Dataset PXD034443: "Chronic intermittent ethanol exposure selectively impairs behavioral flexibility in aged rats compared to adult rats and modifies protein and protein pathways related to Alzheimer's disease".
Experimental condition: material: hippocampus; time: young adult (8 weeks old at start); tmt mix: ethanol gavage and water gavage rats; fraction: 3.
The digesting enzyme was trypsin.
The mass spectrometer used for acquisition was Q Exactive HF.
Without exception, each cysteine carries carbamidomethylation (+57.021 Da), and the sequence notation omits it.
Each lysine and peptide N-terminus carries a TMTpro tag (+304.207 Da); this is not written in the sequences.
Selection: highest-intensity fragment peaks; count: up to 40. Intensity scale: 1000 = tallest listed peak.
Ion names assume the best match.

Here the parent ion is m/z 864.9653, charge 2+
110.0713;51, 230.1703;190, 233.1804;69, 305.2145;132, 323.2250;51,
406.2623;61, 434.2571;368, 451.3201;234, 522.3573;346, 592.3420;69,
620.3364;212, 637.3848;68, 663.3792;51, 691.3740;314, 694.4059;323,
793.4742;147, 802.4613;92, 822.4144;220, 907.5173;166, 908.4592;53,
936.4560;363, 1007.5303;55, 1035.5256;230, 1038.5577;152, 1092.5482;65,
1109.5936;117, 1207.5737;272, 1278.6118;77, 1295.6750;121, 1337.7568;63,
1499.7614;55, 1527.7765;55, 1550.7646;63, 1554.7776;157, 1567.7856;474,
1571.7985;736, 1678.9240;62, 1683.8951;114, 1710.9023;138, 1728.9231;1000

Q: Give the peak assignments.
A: y1 = 451.3201, y2 = 522.3573, y3 = 637.3848, y4 = 694.4059, y5 = 793.4742, y6 = 907.5173, y7 = 1038.5577, y8 = 1109.5936, y9 = 1295.6750, b1 = 434.2571, b2 = 620.3364, b3 = 691.3740, b4 = 822.4144, b5 = 936.4560, b6 = 1035.5256, b7 = 1092.5482, b8 = 1207.5737, b9 = 1278.6118, a1 = 406.2623, a2 = 592.3420, a3 = 663.3792, a5 = 908.4592, a6 = 1007.5303, precursor = 1728.9231, whole tag = 305.2145

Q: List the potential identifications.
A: EWAMNVGDAK (0.99)